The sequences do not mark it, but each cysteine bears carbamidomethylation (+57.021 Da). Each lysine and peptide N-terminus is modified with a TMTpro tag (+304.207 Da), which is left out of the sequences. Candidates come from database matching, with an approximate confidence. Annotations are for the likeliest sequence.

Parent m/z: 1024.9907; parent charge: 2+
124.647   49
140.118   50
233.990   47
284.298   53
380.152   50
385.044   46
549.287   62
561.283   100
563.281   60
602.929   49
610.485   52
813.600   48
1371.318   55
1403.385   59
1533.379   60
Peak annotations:
549.287 → b2
561.283 → y5
ID: EDYSQYVPSDGTMPR
ID confidence: 60%
Measured neutral mass: 2047.967 Da

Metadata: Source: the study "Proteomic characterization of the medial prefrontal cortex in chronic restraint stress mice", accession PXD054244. Sample: Mus musculus. Chronic restraint stress was used to model depression in mice, and proteins of the medial prefrontal cortex were compared between stressed and control mice by TMT-labelled quantitative proteomics. Differential proteins were analysed for functional enrichment, pointing to synaptic function, autophagy and Wnt2b/beta-catenin signalling. Recorded for this sample: material: medial prefrontal cortex. Digested with trypsin. Instrument = Orbitrap Fusion Lumos.